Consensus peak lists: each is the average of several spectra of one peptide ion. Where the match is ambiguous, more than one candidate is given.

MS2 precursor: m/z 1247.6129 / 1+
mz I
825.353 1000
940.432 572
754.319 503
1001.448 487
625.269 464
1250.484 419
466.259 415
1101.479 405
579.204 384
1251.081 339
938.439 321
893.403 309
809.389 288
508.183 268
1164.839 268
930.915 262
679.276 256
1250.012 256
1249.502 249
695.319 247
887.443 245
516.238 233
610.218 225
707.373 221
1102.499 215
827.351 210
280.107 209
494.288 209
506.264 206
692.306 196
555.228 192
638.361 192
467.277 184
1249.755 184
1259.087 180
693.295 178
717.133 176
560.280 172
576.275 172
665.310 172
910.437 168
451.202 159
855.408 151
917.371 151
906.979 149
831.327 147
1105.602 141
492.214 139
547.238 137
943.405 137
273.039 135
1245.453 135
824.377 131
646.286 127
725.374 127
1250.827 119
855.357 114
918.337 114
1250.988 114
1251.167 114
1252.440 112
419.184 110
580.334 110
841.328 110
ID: FVFC(+57.02)AEAIYK, high
Modifications: carbamidomethylation on C4
Chemical formula: C60H86N12O15S
Theoretical neutral mass: 1246.6056 Da
Intensity explained: 27%
Backbone bonds with an ion: 6 of 9
Protein match: Ribulose bisphosphate carboxylase large chain (rbcL, P00874)
Species: Zea mays
Peaks accounted for:
  494.288 y4
  508.183 int. FC(+57.02)AE
  625.269 b5
  754.319 b6
  825.353 b7
  910.437 a8
  938.439 b8
  1001.448 y8
  1101.479 b9
  1102.499 b9 isotope

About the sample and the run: This one is from Zea mays. The spectra were recorded with CID fragmentation.